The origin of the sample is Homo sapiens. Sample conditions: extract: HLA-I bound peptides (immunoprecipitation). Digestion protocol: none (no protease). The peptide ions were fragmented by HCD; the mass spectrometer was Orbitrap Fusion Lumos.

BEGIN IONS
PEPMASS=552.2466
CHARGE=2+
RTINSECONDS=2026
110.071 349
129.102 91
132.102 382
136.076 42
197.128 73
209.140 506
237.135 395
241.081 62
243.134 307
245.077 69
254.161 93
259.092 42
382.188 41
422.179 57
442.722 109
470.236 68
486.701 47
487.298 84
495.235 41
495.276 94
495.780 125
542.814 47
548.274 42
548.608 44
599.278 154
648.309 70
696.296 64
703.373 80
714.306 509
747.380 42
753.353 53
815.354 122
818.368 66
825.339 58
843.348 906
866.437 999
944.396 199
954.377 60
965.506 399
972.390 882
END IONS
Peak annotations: 132.10 y1 +L | 254.16 b2 +RP | 470.24 b4 +SE | 599.28 b5 +E | 714.31 b6 +D | 843.35 b7 +E | 422.18 b7++ | 972.39 b8 +E | 486.70 b8++ | 243.13 y2-H2O | 237.14 b2-NH3 | 696.30 b6-H2O | 825.34 b7-H2O | 954.38 b8-H2O | 815.35 a7 | 944.40 a8 | 241.08 internal EE-H2O | 245.08 internal ED | 259.09 internal EE
ID: RPSEEDEEL [confident, 99%]
PTMs: none
Explained intensity: 57%
Cleavages seen: 6 of 8
Source protein: A disintegrin and metalloproteinase with thrombospondin motifs 1 (ADAMTS1, Q9UHI8)
Location: 52-60
Taxon: Homo sapiens
Neutral mass: 1102.479 Da